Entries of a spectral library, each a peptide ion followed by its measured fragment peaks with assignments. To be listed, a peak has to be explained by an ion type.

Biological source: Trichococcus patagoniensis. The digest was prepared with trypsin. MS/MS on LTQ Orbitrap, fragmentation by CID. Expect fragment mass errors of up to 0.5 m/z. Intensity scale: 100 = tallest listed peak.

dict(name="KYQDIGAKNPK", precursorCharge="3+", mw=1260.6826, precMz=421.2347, peak_list={
    364.35: (100, "y7++"),
    535.13: (31, "b4"),
    567.18: (21, "y10++"),
    518.15: (16, "b4-NH3"),
    614.33: (9, "y6"),
    307.82: (6, "y6++"),
    536.32: (4, "b4 13C"),
    557.28: (4, "y5"),
    615.34: (3, "y6 13C"),
    358.24: (3, "y3"),
    519.16: (2, "b4-NH3 13C")
})
P(correct): 0.99

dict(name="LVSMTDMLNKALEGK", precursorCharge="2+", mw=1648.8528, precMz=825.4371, peak_list={
    719.41: (100, "y13++"),
    1446.37: (26, "b13"),
    816.39: (24, "prec-H2O++"),
    1003.56: (24, "y9"),
    1118.39: (22, "y10"),
    872.47: (20, "y8"),
    1219.38: (18, "y11"),
    1204.21: (14, "b11"),
    759.30: (13, "y7"),
    1317.51: (11, "b12"),
    676.01: (8, "y12++"),
    644.98: (8, "y6"),
    768.98: (7, "y14++"),
    1503.54: (7, "b14"),
    873.47: (6, "y8 13C"),
    333.10: (6, "y3"),
    315.05: (5, "y3-H2O"),
    710.35: (5, "y13-H2O++"),
    1350.49: (5, "y12")
})
P(correct): 0.99

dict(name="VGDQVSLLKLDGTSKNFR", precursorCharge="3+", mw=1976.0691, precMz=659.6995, peak_list={
    626.69: (100, "y17+++"),
    739.75: (69, "y13++"),
    789.42: (59, "y14++"),
    939.25: (57, "y17++"),
    853.48: (34, "y15++"),
    608.00: (21, "y16+++"),
    911.29: (20, "y16++"),
    584.87: (19, "b11++"),
    639.83: (16, "y11++"),
    569.37: (13, "y15+++ or b6-NH3"),
    405.20: (12, "y7++"),
    809.26: (11, "y7")
})
P(correct): 0.99